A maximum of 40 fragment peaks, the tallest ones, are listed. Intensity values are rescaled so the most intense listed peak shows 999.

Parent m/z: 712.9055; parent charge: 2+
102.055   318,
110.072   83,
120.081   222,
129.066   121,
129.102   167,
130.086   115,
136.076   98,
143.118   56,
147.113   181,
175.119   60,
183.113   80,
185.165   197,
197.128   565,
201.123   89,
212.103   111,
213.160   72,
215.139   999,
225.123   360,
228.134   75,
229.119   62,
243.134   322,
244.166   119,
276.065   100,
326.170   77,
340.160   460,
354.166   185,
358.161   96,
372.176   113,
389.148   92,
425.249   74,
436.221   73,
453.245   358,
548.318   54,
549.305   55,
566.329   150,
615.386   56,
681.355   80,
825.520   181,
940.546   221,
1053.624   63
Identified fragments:
147.113,y1
615.386,y5
825.520,y7
940.546,y8
1053.624,y9
243.134,b2
372.176,b3
129.102,y1-H2O
130.086,y1-NH3
225.123,b2-H2O
354.166,b3-H2O
102.055,a1
215.139,a2
201.123,internal-ID-CO
212.103,internal-PN
229.119,internal-ID
326.170,internal-DLP
340.160,internal-PNQ
358.161,internal-EID
453.245,internal-LPNQ
566.329,internal-PNQLI
Proposed peptides:
#1 EIEIDLPNQLIK, firm, 99%
Modified residues: none; Monoisotopic mass: 1423.7922 Da; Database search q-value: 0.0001; Taxon: Neurospora crassa; Order not shown by the fragments: E1-I2, L6-P7, N8-I11

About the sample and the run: Source organism: Neurospora crassa. Conditions of this sample: strain: FGSC 2489; genotype: wild type; medium: Vogel's salts, pre-grown on 2% sucrose; treatment: glucomannodextrins; dose: 2 mM; time: 2 minute. Digested with trypsin. Acquisition instrument: Q Exactive.